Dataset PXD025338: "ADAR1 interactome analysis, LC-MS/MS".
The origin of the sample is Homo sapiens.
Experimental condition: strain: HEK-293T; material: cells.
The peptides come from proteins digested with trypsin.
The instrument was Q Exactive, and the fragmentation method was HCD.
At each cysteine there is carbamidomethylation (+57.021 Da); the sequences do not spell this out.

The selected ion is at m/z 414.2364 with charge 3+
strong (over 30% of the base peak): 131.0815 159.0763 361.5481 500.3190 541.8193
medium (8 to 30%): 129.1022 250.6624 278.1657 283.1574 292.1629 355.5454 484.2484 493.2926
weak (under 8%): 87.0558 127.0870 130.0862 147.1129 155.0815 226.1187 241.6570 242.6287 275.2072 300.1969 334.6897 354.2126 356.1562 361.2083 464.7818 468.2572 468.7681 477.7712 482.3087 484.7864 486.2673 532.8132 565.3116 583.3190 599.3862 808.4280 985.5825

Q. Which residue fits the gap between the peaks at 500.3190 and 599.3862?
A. A difference of 99.0672 is observed; it matches valine (V), residue mass 99.0684.

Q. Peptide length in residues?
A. Length: 13 residues.

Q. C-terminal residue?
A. Residue: lysine (K).

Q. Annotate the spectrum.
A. 147.1129 [y1 +K]; 275.2072 [y2 +K]; 500.3190 [y4 +PQ]; 250.6624 [y4^2]; 599.3862 [y5 +V]; 300.1969 [y5^2]; 464.7818 [y9^2]; 985.5825 [y10 +G]; 493.2926 [y10^2]; 541.8193 [y11^2 +P]; 361.5481 [y11^3]; 159.0763 [b2 +SA]; 129.1022 [y1-18]; 130.0862 [y1-17]; 482.3087 [y4-18]; 532.8132 [y11-18^2]; 131.0815 [a2]; 127.0870 [int PG-28]; 155.0815 [int PG]; 226.1187 [int PQ]; 354.2126 [int PQK]; 356.1562 [int PGGGS]; 484.2484 [int PGGGSK]

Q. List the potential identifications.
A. SAPGGGSKVPQKK
P(correct): 90%